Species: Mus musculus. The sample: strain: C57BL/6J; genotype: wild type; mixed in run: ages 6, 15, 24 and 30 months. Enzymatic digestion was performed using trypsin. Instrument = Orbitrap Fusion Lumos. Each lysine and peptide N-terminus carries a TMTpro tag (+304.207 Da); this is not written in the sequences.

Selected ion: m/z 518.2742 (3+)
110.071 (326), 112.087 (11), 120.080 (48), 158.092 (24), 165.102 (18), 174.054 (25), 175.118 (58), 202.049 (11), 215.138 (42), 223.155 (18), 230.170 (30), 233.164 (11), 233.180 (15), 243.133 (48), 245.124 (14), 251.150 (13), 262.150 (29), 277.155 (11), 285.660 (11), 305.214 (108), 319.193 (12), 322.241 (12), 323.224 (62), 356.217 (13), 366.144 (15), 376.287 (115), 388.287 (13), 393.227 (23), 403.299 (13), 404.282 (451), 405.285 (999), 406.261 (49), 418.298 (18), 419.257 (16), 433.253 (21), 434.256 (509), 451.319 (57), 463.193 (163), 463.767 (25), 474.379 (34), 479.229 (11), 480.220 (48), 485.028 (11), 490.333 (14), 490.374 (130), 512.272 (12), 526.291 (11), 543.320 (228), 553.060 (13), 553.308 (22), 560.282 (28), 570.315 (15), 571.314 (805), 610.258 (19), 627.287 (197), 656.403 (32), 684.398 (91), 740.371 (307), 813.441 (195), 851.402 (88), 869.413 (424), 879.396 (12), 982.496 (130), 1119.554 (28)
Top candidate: EHLELFW[Dioxidation]SR [fairly high]
Mods: dioxidation on W7
Molecular formula: C65[13C]7H106N16[15N]2O20
Monoisotopic mass: 1551.8006 Da
Bonds covered: 8 of 8
Precursor neutral mass: 1551.801 Da
Stretches of unproven order: none
Annotation: imm. H = 110.071, imm. R-NH3 = 112.087, imm. F = 120.080, y1-NH3 = 158.092, y1 = 175.118, int(LE-CO) = 215.138, int(HL-CO) = 223.155, int(LE) = 243.133, y2-NH3 = 245.124, int(HL) = 251.150, y2 = 262.150, b2-H2O++ = 277.155, tag ion = 305.214, int(LEL) = 356.217, int(FW[Dioxidation]) = 366.144, a1 = 406.261, b1 = 434.256, y3-NH3 = 463.193, b5++ = 463.767, int(LFW[Dioxidation]) = 479.229, y3 = 480.220, precursor-H2O+++ = 512.272, a2 = 543.320, b2-H2O = 553.308, y8++ = 560.282, b2 = 571.314, y4-NH3 = 610.258, y4 = 627.287, a3 = 656.403, b3 = 684.398, y5 = 740.371, b4 = 813.441, y6-H2O = 851.402, y6 = 869.413, y7 = 982.496, y8 = 1119.554